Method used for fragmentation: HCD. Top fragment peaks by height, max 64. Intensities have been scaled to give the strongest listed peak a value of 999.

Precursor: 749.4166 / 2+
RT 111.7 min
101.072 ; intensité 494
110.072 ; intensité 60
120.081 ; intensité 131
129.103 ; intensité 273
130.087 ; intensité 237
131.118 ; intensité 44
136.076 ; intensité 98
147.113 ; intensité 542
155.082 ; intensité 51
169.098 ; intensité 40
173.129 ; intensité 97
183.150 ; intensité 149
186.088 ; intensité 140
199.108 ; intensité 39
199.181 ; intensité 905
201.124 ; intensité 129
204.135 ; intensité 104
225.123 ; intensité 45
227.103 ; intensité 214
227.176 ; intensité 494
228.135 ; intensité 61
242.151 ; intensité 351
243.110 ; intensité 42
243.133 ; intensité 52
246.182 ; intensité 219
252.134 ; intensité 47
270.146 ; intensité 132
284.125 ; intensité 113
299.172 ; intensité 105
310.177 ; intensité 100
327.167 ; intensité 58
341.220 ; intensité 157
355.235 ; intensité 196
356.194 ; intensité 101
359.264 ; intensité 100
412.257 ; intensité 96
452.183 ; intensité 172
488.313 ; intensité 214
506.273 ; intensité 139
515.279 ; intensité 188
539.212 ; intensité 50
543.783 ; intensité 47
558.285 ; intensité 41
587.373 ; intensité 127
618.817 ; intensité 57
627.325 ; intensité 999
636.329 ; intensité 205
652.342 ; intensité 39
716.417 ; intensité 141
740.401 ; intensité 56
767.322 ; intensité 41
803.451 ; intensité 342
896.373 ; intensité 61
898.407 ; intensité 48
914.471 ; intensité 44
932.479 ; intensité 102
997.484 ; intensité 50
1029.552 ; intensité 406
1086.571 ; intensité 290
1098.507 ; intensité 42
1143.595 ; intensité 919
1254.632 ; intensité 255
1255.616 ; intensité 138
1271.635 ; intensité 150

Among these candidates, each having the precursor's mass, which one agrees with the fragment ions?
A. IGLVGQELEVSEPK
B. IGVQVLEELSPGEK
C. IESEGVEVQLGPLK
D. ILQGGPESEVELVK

Final answer: D, ILQGGPESEVELVK. Count of matched b and y ions: 2 for A, 1 for B, 2 for C and 17 for D.

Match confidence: 99%
Fragment annotation: 101.072 imm Q | 129.103 y1-H2O | 130.087 y1-NH3 | 147.113 y1 | 155.082 int(GP) | 186.088 int(QG) | 199.108 int(PE-CO) | 199.181 a2 | 225.123 int(EL-H2O) | 227.103 int(PE) | 227.176 b2 | 242.151 int(LQ) | 243.110 int(QGG) | 243.133 int(EL) | 246.182 y2 | 284.125 int(GPE) | 299.172 int(LQG) | 355.235 b3 | 356.194 int(LQGG) | 359.264 y3 | 412.257 b4 | 488.313 y4 | 506.273 y9-H2O²⁺ | 515.279 y9²⁺ | 543.783 y10²⁺ | 587.373 y5 | 627.325 y12-H2O²⁺ | 636.329 y12²⁺ | 716.417 y6 | 740.401 p-H2O²⁺ | 803.451 y7 | 914.471 y8-H2O | 1029.552 y9 | 1086.571 y10 | 1143.595 y11 | 1254.632 y12-NH3 | 1271.635 y12